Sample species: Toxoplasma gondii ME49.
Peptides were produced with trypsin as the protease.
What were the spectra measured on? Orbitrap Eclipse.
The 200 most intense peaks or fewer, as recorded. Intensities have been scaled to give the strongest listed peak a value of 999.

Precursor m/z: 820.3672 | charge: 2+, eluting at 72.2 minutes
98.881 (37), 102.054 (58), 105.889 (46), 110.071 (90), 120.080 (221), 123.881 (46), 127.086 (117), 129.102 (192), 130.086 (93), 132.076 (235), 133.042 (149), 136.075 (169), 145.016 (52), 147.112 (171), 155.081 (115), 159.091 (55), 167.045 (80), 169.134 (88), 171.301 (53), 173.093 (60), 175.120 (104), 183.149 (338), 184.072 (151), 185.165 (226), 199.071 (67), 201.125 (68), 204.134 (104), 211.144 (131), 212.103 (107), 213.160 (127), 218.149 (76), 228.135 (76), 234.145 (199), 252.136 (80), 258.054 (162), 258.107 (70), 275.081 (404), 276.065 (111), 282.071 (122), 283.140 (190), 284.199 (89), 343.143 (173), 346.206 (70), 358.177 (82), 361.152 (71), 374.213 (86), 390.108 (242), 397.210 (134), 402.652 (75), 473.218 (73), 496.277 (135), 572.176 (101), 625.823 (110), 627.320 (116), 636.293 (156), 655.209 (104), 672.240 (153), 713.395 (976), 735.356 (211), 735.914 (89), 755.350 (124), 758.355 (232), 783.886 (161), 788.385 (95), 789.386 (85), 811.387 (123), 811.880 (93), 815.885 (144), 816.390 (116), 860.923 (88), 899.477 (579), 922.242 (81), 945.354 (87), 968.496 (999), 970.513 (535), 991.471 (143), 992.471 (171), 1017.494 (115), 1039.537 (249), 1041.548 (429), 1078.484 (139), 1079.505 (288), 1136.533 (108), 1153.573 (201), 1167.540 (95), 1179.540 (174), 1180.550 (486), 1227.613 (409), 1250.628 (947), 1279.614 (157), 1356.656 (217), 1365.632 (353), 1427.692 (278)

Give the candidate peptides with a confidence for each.
1) NC(cam)DPNAPLMMYVSK (confident)

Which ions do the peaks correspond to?
147.112 -> y1 +K | 234.145 -> y2 +S | 496.277 -> y4 +YV | 627.320 -> y5 +M | 758.355 -> y6 +M | 968.496 -> y8 +PL | 1039.537 -> y9 +A | 1153.573 -> y10 +N | 1250.628 -> y11 +P | 625.823 -> y11++ | 275.081 -> b2 +NC(cam) | 390.108 -> b3 +D | 672.240 -> b6 +PNA | 129.102 -> y1-H2O | 130.086 -> y1-NH3 | 258.054 -> b2-NH3 | 655.209 -> b6-NH3 | 283.140 -> internal-PNA | 636.293 -> internal-PLMMY | 735.356 -> internal-PLMMYV | 133.042 -> imm(C(cam)) | 136.075 -> imm(Y)